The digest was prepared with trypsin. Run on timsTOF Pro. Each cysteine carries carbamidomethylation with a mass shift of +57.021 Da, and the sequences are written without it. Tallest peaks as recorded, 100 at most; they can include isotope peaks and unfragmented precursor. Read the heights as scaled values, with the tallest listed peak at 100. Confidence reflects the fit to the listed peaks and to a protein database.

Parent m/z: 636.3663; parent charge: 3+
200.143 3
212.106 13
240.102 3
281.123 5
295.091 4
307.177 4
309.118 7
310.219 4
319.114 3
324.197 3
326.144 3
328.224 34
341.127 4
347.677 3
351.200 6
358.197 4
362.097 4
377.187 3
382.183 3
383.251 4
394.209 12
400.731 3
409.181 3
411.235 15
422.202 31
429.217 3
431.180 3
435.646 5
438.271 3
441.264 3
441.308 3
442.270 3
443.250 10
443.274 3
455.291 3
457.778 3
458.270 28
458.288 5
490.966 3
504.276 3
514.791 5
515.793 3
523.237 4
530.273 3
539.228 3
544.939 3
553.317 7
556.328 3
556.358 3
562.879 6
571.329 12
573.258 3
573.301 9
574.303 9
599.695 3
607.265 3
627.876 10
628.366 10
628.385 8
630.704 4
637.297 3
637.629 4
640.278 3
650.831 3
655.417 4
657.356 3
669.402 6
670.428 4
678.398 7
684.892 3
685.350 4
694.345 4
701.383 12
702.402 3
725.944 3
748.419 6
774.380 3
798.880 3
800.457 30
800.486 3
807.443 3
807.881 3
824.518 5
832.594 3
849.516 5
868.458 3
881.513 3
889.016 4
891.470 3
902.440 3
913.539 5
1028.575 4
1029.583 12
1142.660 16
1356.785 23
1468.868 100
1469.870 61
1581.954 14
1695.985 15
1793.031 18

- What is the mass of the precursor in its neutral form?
  The m/z less the proton mass (1.00728), all multiplied by 3, is 1906.077 Da.

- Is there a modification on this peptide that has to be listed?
  No, nothing to report.

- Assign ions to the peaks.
  y4 458.270, y5 +D 573.301, y6 +K 701.383, y6(2+) 351.200, y7 +V 800.457, y7(2+) 400.731, y8 +I 913.539, y9 +D 1028.575, y9(2+) 514.791, y10(2+) +L 571.329, y11(2+) +L 627.876, y12(2+) +T 678.398, y13 +I 1468.868, y14 +I 1581.954, y15 +N 1695.985, y16 +P 1793.031, b3 +GGP 212.106, b4 +N 326.144, y12-H2O(2+) 669.402, y13-H2O(2+) 725.944, b4-NH3 309.118, b5-NH3 422.202, b8-H2O 748.419, precursor-NH3(3+) 630.704, internal-IIT 328.224, internal-PNII 438.271, internal-IITL 441.308, internal-TLLD 443.250, y13 iso1 1469.870

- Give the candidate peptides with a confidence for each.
  GGPNIITLLDIVKDPVSR
Chance of being right: 0.99

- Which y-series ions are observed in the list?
  y4, y5, y6, y7, y8, y9, y10, y11, y12, y13, y14, y15 and y16.

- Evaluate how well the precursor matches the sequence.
  Theoretical m/z = 636.3702, thus error = -6.1 ppm.

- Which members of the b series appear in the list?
  b3 and b4.